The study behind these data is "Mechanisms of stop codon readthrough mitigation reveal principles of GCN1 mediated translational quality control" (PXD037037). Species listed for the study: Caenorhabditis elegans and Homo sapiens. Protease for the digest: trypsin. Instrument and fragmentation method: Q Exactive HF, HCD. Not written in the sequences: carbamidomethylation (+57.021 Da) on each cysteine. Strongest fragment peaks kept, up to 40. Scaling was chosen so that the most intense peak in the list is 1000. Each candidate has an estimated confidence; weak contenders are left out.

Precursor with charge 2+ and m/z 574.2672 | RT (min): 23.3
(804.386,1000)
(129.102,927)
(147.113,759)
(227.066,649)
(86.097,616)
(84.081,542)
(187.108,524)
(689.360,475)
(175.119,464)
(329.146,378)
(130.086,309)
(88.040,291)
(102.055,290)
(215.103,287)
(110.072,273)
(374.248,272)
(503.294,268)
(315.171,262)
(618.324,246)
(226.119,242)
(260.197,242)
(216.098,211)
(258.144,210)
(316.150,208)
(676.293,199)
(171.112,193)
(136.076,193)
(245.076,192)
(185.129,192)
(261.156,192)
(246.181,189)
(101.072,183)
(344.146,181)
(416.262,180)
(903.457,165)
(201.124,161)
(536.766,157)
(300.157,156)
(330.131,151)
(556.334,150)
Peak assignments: 147.113 [y1 +K] | 374.248 [y3 +AR] | 503.294 [y4 +E] | 618.324 [y5 +D] | 689.360 [y6 +A] | 804.386 [y7 +D] | 903.457 [y8 +V] | 245.076 [b2 +(+42.01)-SD] | 344.146 [b3 +V] | 129.102 [y1-H2O] | 130.086 [y1-NH3] | 227.066 [b2-H2O] | 102.055 [a1] | 316.150 [a3] | 330.131 [int(DVD)] | 84.081 [Imm-K-NH3] | 88.040 [Imm-D]
Putative peptide: (+42.01)-SDVDADEARK
Estimated confidence: 0.99
Also possible: none
Theoretical neutral mass: 1146.5153 Da; Error: +4.0 ppm; Explained intensity: 54%; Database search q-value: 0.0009; Protein match: Troponin I 4 (tni-4, O44572); Species: Caenorhabditis elegans; Observed mass: 1146.520 Da; Order not shown by the fragments: S1-D2, A8-R9